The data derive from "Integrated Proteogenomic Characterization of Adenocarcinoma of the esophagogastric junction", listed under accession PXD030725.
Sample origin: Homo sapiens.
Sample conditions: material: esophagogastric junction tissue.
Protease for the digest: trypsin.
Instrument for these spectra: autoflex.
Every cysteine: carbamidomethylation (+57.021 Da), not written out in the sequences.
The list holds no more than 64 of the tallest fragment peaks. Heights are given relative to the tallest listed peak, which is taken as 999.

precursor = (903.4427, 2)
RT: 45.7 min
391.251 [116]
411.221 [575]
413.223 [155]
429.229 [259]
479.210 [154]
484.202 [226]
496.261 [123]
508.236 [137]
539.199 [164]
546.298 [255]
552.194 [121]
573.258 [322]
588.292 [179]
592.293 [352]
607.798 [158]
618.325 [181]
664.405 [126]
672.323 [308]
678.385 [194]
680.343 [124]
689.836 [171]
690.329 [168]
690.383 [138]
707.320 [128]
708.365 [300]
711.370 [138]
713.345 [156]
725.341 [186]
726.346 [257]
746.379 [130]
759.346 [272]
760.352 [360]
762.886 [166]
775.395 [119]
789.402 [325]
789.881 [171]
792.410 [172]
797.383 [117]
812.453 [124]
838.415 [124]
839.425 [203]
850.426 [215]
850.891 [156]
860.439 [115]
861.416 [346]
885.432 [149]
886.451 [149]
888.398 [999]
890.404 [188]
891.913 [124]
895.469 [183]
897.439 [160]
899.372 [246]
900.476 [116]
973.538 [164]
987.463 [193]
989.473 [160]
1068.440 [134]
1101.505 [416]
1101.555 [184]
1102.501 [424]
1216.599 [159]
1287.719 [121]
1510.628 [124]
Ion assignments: 413.223 y3+, 573.258 y4+, 672.323 y5+, 759.346 y6+, 888.398 y7+, 987.463 y8+, 1101.505 y9+, 607.798 y10++, 429.229 b4+, 592.293 b5+, 411.221 b4-H2O+, 900.476 b8-H2O+, 1216.599 b11-NH3+, 1102.501 y9+ isotope
Top hit: VESIYLNVESVCTHR (prob. 99%)
Chemical formula: C77H124N22O26S | Theoretical neutral mass: 1804.8778 Da | Error: -3.8 ppm | Matched intensity: 35% | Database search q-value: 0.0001 | Protein match: 6-phosphofructo-2-kinase/fructose-2,6-bisphosphatase 3 (PFKFB3, Q16875) | Position in protein: 429-443 | Observed mass: 1804.871 Da | Stretches of unproven order: V1-I4, T13-R15